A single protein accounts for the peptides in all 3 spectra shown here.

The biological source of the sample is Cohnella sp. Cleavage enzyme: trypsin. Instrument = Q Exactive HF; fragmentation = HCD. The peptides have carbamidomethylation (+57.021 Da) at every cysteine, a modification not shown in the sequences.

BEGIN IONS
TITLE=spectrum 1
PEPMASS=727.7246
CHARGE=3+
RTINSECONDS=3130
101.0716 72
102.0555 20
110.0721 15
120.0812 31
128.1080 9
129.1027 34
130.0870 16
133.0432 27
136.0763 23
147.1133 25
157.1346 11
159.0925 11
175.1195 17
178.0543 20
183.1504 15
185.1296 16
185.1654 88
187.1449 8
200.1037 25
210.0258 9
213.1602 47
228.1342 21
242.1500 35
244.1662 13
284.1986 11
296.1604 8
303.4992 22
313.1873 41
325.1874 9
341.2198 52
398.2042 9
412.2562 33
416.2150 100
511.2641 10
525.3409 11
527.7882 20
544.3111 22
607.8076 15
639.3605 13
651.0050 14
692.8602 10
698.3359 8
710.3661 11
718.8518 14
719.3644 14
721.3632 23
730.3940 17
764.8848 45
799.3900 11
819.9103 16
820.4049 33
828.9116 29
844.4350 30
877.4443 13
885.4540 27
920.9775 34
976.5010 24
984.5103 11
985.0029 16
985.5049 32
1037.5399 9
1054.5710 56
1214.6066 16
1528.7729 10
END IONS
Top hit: VLQALQSGGLCPINWKPGDK - confident, 99%
Annotated peaks: 147.1133 y1, 416.2150 y4, 544.3111 y5, 730.3940 y6, 844.4350 y7, 1054.5710 y9, 527.7882 y9(2+), 1214.6066 y10, 607.8076 y10(2+), 692.8602 y12(2+), 721.3632 y13(2+), 1528.7729 y14, 764.8848 y14(2+), 828.9116 y15(2+), 885.4540 y16(2+), 920.9775 y17(2+), 985.0029 y18(2+), 213.1602 b2, 341.2198 b3, 412.2562 b4, 525.3409 b5, 129.1027 y1-H2O, 130.0870 y1-NH3, 398.2042 y4-H2O, 1037.5399 y9-NH3, 819.9103 y15-H2O(2+), 820.4049 y15-NH3(2+), 976.5010 y18-NH3(2+), 185.1654 a2, 157.1346 AL-CO internal, 185.1296 AL internal, 200.1037 QA internal, 228.1342 IN internal, 242.1500 LQ internal, 313.1873 LQA internal, 325.1874 PIN internal, 511.2641 PINW internal, 639.3605 PINWK internal, 101.0716 Imm-Q, 133.0432 Imm-C(cam), 159.0925 Imm-W, 985.5049 y18(2+) M+1

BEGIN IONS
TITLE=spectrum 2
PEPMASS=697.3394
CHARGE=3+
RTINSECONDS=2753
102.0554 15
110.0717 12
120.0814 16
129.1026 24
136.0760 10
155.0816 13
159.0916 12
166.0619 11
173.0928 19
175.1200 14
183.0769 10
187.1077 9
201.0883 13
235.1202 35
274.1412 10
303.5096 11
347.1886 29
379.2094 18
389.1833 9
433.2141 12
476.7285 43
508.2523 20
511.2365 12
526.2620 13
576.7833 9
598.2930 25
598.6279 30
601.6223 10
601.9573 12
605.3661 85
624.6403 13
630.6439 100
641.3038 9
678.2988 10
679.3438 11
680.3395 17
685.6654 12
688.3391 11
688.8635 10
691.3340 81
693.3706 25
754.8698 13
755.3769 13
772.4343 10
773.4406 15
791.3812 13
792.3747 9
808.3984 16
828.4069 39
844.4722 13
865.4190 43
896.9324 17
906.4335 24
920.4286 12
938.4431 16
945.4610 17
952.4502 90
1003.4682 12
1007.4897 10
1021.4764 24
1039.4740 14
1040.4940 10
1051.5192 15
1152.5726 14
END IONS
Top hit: EAPHFNLETVSGDGKEFGR - confident, 99%
Annotated peaks: 175.1200 y1, 379.2094 y3, 508.2523 y4, 693.3706 y6, 347.1886 y6(2+), 808.3984 y7, 865.4190 y8, 433.2141 y8(2+), 952.4502 y9, 476.7285 y9(2+), 1051.5192 y10, 526.2620 y10(2+), 1152.5726 y11, 576.7833 y11(2+), 641.3038 y12(2+), 754.8698 y14(2+), 828.4069 y15(2+), 896.9324 y16(2+), 598.2930 y16(3+), 945.4610 y17(2+), 630.6439 y17(3+), 201.0883 b2, 938.4431 b8, 1039.4740 b9, 183.0769 b2-H2O, 678.2988 b6-H2O, 791.3812 b7-H2O, 792.3747 b7-NH3, 920.4286 b8-H2O, 1021.4764 b9-H2O, 511.2365 b9-H2O(2+), 102.0554 a1, 173.0928 a2, 691.3340 precursor-H2O(3+), 187.1077 VS internal, 235.1202 PH internal, 110.0717 Imm-H, 120.0814 Imm-F, 598.6279 y16(3+) M+1, 755.3769 y14(2+) M+1

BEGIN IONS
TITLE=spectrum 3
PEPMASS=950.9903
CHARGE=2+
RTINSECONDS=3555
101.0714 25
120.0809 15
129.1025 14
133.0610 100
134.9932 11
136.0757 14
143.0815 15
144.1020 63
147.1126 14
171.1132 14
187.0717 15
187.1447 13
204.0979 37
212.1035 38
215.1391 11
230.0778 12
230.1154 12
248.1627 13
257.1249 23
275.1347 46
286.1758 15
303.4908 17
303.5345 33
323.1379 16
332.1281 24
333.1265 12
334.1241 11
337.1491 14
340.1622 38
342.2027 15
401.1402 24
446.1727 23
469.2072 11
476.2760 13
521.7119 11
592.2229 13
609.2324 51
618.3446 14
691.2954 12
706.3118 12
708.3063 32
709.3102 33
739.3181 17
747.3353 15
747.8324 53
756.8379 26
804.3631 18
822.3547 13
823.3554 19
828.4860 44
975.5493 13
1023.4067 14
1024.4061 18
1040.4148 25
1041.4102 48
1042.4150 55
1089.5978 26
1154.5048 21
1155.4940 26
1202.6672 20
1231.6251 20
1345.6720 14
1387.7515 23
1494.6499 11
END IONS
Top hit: NDNGLGQLNFPLAADITK - confident, 99%
Annotated peaks: 147.1126 y1, 248.1627 y2, 476.2760 y4, 618.3446 y6, 828.4860 y8, 975.5493 y9, 1089.5978 y10, 1202.6672 y11, 1387.7515 y13, 230.0778 b2, 401.1402 b4, 129.1025 y1-H2O, 101.0714 Imm-Q, 120.0809 Imm-F

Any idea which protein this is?
Peroxiredoxin (KB449_19470, A0ABT6TJY9, Cohnella hashimotonis).

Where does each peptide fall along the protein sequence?
EAPHFNLETVSGDGKEFGR (9-27), NDNGLGQLNFPLAADITK (92-109), VLQALQSGGLCPINWKPGDK (158-177).

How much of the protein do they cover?
Of the 182 residues in the protein, the peptides cover 57, or 31%.